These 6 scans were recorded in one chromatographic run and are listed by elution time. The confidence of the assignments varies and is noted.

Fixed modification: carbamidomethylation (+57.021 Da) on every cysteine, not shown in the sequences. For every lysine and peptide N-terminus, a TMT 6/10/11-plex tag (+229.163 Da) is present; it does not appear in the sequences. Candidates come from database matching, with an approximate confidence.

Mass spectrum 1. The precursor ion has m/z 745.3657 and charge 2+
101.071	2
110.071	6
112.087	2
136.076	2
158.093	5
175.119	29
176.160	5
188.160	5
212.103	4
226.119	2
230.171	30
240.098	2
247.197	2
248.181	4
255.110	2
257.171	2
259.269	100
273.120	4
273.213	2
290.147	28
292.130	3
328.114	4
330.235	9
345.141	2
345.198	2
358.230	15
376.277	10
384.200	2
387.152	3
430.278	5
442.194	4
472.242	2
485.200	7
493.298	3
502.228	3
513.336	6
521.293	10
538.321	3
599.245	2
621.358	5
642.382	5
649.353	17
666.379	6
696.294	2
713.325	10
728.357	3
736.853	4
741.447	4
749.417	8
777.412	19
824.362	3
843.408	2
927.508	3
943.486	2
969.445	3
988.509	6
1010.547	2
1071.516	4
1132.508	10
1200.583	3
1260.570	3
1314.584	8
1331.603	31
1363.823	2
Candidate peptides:
1. QYQQPNPDDR 0.99
Error: +0.6 ppm
Share of listed intensity explained: 51%
Peaks accounted for:
imm Q: 101.07
imm R-NH3: 112.09
imm Y: 136.08
y1-NH3: 158.09
y1: 175.12
internal PN: 212.10
internal QP: 226.12
whole tag: 230.17
y2-NH3: 273.12
y2: 290.15
internal YQ: 292.13
internal PDD: 328.11
a1: 330.24
b1: 358.23
y4-NH3: 485.20
a2: 493.30
y4: 502.23
b2: 521.29
y5-NH3: 599.25
a3: 621.36
b3: 649.35
y6-NH3: 696.29
y6: 713.33
precursor-NH3 2+: 736.85
a4: 749.42
b4: 777.41
y7-NH3: 824.36
y8: 969.45
b6: 988.51
y9: 1132.51
b8: 1200.58

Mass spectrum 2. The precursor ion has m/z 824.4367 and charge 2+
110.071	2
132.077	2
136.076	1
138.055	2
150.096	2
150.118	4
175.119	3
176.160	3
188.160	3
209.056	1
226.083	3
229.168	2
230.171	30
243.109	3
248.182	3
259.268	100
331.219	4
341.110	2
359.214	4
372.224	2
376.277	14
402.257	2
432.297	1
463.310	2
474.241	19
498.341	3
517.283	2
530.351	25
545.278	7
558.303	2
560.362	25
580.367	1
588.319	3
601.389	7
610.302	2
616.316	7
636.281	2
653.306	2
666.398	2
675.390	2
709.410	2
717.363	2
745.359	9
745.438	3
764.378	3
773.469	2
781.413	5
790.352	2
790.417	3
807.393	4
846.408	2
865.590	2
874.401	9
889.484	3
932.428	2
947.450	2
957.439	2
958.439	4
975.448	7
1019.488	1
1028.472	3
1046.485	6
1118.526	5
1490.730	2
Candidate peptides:
1. EDAAEETAAPGK isolated at M+1 0.99
Share of listed intensity explained: 43%
Peaks accounted for:
whole tag: 230.17
a1: 331.22
b1: 359.21
y1: 376.28
b2: 474.24
a3: 517.28
y3: 530.35
b3: 545.28
a4: 588.32
y4: 601.39
b4: 616.32
a5: 717.36
b5: 745.36
y6: 773.47
a6: 846.41
b6: 874.40
a7: 947.45
b7-H2O: 957.44
b7-H2O 13C: 958.44
b7: 975.45
b8-H2O: 1028.47
b8: 1046.49

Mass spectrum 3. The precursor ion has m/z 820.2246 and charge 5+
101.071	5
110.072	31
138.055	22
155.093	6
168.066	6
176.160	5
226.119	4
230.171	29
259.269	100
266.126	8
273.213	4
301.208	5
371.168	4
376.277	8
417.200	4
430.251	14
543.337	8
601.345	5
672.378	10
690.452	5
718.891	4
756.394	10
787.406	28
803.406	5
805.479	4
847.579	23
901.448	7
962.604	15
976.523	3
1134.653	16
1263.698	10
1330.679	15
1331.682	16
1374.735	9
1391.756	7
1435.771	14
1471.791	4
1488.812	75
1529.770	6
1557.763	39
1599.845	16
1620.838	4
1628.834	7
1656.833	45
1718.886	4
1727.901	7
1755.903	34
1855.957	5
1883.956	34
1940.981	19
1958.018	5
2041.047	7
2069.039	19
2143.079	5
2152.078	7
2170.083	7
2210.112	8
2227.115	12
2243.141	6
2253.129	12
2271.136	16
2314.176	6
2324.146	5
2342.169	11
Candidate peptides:
1. AEIEN[Deamidated]NLEREEVVQGQTTAHQPQEGDDNKK isolated at M+2 0.90
Share of listed intensity explained: 70%
Peaks accounted for:
imm Q: 101.07
imm H: 110.07
internal QP: 226.12
whole tag: 230.17
internal HQ: 266.13
a1: 273.21
b1: 301.21
y1: 376.28
b2: 430.25
b3: 543.34
b4: 672.38
b5: 787.41
y3: 847.58
b6: 901.45
y4: 962.60
y6: 1134.65
y7: 1263.70
y8-NH3: 1374.74
y8: 1391.76
y9-NH3: 1471.79
y9: 1488.81
a11: 1529.77
b11: 1557.76
y10-NH3: 1599.85
a12: 1628.83
b12: 1656.83
a13: 1727.90
b13: 1755.90
a14: 1855.96
b14: 1883.96
b15: 1940.98
a16: 2041.05
b16: 2069.04
b17-H2O: 2152.08
b17: 2170.08
a18: 2243.14
b18-H2O: 2253.13
b18: 2271.14
a19: 2314.18
b19-H2O: 2324.15
b19: 2342.17

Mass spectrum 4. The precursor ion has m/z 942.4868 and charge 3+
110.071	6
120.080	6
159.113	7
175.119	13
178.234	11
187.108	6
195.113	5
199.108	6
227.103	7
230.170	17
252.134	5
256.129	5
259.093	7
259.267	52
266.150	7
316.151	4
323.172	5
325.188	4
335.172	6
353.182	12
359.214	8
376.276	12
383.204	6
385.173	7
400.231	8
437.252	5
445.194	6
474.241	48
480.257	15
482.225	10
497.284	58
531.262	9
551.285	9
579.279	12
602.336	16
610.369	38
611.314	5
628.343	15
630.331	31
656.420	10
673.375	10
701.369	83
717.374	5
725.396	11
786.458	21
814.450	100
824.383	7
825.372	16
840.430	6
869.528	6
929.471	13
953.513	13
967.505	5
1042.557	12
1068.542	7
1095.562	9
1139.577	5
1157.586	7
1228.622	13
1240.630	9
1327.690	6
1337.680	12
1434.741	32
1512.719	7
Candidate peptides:
1. EN[Deamidated]GVALPPASPEPPTADLNDIPPGAR 0.90
Error: -2.1 ppm
Share of listed intensity explained: 62%
Peaks accounted for:
y1: 175.12
internal PP: 195.11
internal PT: 199.11
internal PE: 227.10
whole tag: 230.17
internal PPG: 252.13
internal PAS: 256.13
internal PPA: 266.15
internal PPGA: 323.17
internal PPAS: 353.18
b1: 359.21
y4-NH3: 383.20
internal ASPE: 385.17
y4: 400.23
b2: 474.24
y5-NH3: 480.26
internal PASPE: 482.23
y5: 497.28
b3: 531.26
internal PPASPE: 579.28
a4: 602.34
y6: 610.37
y12-H2O 2+: 611.31
b4: 630.33
a5: 673.38
b5: 701.37
y14 2+: 717.37
y7: 725.40
a6: 786.46
b6: 814.45

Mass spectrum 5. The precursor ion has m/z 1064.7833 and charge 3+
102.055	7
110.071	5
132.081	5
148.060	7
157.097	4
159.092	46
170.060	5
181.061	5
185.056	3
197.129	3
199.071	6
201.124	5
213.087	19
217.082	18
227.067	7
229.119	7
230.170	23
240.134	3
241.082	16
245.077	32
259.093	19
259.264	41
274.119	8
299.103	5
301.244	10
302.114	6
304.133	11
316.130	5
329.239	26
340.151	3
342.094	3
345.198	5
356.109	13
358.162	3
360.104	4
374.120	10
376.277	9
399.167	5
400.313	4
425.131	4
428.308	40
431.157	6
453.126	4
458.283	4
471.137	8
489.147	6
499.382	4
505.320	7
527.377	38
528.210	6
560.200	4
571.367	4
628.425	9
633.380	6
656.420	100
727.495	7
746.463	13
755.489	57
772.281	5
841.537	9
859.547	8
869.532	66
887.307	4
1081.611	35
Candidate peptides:
1. VVVEVNPDWEEDDEEDWEDELDEE 0.90
Error: -0.8 ppm
Share of listed intensity explained: 77%
Peaks accounted for:
imm E: 102.06
y1: 148.06
imm W: 159.09
internal VE-CO: 201.12
internal PD: 213.09
internal ED-CO: 217.08
internal ED-H2O: 227.07
internal VE: 229.12
whole tag: 230.17
internal ED: 245.08
y2-H2O: 259.09
internal DW-CO: 274.12
a1: 301.24
internal DW: 302.11
internal WE: 316.13
b1: 329.24
internal DEL-H2O: 340.15
internal EDD-H2O: 342.09
internal DEL: 358.16
internal EDD: 360.10
y3-H2O: 374.12
internal PDW: 399.17
a2: 400.31
b2: 428.31
internal DWE: 431.16
internal EEDD: 489.15
a3: 499.38
b3: 527.38
internal PDWE: 528.21
internal DWEE: 560.20
a4: 628.43
b4: 656.42
a5: 727.50
b5: 755.49
internal PDWEED: 772.28
a6: 841.54
b6: 869.53
b8: 1081.61

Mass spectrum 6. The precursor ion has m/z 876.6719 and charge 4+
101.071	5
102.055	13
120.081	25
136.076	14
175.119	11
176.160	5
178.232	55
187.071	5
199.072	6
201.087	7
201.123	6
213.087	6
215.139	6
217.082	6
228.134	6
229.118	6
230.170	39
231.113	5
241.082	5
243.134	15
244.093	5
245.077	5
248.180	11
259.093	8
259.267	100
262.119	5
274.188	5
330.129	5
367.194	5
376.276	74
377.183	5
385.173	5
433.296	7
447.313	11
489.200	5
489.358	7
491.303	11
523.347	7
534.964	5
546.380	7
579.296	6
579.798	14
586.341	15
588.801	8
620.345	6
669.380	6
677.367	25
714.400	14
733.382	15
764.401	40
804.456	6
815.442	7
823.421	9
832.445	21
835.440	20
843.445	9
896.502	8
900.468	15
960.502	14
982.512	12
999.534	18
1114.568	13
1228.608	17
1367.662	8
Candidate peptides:
1. LQDM[Oxidation]VQNTIENIEEAEASMEFASGEDK isolated at M+1 0.60
2. LQDM[Oxidation]VQN[Deamidated]TIENIEEAEASMEFASGEDK 0.20
3. LQDM[Oxidation]VQNTIEN[Deamidated]IEEAEASMEFASGEDK 0.05
Peaks accounted for (first sequence):
imm Q: 101.07
imm E: 102.06
imm F: 120.08
whole tag: 230.17
internal EEA: 330.13
y1: 376.28
y2: 491.30
b3: 586.34
y3: 620.35
b4-CH4SO: 669.38
y4: 677.37
b4: 733.38
y5: 764.40
b5: 832.45
y6: 835.44
b6-CH4SO: 896.50
b6: 960.50
y7: 982.51

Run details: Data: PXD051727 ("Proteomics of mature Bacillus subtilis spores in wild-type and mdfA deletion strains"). In terms of species, the sample is from Bacillus subtilis PY79. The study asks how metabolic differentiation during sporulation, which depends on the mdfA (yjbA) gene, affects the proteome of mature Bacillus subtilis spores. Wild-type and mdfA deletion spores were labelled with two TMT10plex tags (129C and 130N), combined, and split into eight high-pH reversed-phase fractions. Recorded for this sample: strain: PY79; material: mature spores; extract: high pH reversed-phase peptide fraction; fraction: 1. Proteolytic enzyme: trypsin. The data come from Orbitrap Fusion.